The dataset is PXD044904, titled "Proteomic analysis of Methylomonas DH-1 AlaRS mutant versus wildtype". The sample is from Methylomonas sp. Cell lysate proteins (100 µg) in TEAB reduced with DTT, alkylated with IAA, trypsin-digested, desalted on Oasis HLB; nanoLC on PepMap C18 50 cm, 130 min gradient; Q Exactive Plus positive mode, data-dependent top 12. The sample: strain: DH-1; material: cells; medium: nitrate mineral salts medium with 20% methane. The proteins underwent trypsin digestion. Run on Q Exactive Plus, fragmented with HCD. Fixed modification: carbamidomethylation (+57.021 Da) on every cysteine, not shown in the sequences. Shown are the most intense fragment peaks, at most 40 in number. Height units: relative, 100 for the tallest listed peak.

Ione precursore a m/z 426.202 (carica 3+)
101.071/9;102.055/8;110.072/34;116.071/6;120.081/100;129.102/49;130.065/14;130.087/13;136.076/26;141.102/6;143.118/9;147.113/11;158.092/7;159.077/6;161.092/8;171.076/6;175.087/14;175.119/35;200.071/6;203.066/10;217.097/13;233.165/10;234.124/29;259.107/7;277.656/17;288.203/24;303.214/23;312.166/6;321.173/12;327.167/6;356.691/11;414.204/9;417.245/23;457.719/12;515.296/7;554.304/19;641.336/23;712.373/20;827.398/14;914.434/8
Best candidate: NFTSDASHELR (firm, 99%)
Elemental formula: C53H81N17O20; Theoretical neutral mass: 1275.5844 Da; Explained intensity: 64%; Observed mass: 1275.584 Da; Order not shown by the fragments: N1-T3
Assigned peaks: 102.055 (imm(E)), 110.072 (imm(H)), 120.081 (imm(F)), 158.092 (y1-NH3), 159.077 (internal AS), 175.119 (y1), 203.066 (internal SD), 234.124 (a2), 277.656 (y4++), 288.203 (y2), 312.166 (y5-H2O++), 321.173 (y5++), 356.691 (y6++), 414.204 (y7++), 417.245 (y3), 457.719 (y8++), 554.304 (y4), 641.336 (y5), 712.373 (y6), 827.398 (y7), 914.434 (y8)